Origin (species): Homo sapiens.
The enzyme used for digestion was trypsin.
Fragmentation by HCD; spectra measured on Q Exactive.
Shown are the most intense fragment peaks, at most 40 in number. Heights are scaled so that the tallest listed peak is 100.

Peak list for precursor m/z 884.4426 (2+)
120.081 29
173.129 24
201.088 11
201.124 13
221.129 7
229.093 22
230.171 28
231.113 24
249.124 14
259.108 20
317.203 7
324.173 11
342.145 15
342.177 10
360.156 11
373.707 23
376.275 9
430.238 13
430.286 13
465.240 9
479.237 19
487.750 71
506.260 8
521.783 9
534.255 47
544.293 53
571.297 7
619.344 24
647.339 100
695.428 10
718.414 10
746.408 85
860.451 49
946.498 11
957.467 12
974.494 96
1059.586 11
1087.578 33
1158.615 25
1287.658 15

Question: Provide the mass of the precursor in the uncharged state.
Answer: Subtract 1.00728 from the m/z and multiply the result by 2: 1766.871 Da.

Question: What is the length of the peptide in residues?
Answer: It has 14 residues.

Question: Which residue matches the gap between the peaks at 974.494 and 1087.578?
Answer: The gap is 113.084, which matches leucine or isoleucine (L/I), residue mass 113.084.

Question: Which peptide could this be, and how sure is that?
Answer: [TMT6plex]-SGC[Carbamidomethyl]IVNNLAEFTVD
Estimated confidence: 99%

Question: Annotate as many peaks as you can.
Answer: imm F (120.081); internal-TV-CO (173.129); internal-AE (201.088); internal-TV (201.124); internal-FT-CO (221.129); internal-NN (229.093); cleaved tag (230.171); internal-FT-H2O (231.113); internal-FT (249.124); b1 (317.203); internal-NNL (342.177); a3 (506.260); b3 (534.255); a4 (619.344); b4 (647.339); a5 (718.414); b5 (746.408); b6 (860.451); a7 (946.498); b7-NH3 (957.467); b7 (974.494); a8 (1059.586); b8 (1087.578); b9 (1158.615); b10 (1287.658)

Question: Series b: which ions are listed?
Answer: b1, b3, b4, b5, b6, b7, b8, b9 and b10.